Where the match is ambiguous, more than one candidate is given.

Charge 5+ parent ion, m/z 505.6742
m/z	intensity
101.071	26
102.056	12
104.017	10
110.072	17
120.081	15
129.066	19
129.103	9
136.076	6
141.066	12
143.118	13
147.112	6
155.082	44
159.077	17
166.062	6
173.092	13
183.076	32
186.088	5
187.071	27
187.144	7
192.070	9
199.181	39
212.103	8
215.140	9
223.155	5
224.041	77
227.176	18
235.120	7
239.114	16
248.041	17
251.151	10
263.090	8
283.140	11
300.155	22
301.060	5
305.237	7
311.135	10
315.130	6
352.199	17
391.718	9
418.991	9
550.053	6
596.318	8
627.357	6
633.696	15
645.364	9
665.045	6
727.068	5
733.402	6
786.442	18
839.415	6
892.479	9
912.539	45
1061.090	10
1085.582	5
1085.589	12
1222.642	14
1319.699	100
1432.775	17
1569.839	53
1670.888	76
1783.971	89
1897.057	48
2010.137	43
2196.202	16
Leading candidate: EAGAGELLLTHLPHFGVHDNLRK (0.99)
PTMs: none
Molecular formula: C113H178N34O32
Intensity explained: 70%
Bonds covered: 13 of 22
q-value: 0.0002
Source protein: Probable metallo-hydrolase YhfI (yhfI, O07607)
Neutral mass: 2523.335 Da
Labelled peaks: 147.112 [y1], 645.364 [y5], 391.718 [y6^2+], 1085.582 [y9], 1222.642 [y10], 1319.699 [y11], 1432.775 [y12], 1569.839 [y13], 1670.888 [y14], 1783.971 [y15], 892.479 [y15^2+], 1897.057 [y16], 2010.137 [y17], 2196.202 [y19], 129.103 [y1-H2O], 627.357 [y5-H2O], 1061.090 [y18-H2O^2+], 183.076 [b2-H2O], 311.135 [b4-H2O], 102.056 [a1], 173.092 [a2], 101.071 [int(AG-CO)], 129.066 [int(AG)], 159.077 [int(GE-CO)], 186.088 [int(GAG)], 187.071 [int(GE)], 187.144 [int(LT-CO)], 199.181 [int(LL-CO)], 215.140 [int(LT)], 223.155 [int(HL-CO)], 227.176 [int(LL)], 235.120 [int(PH)], 239.114 [int(TH)], 251.151 [int(HL)], 300.155 [int(GEL)], 315.130 [int(GAGE)], 352.199 [int(LTH)], 110.072 [imm. H], 120.081 [imm. F]

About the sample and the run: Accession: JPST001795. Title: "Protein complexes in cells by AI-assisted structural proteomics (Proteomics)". The sample was obtained from Bacillus subtilis subsp. subtilis str. 168. The proteins underwent trypsin digestion. What were the spectra measured on? Q Exactive.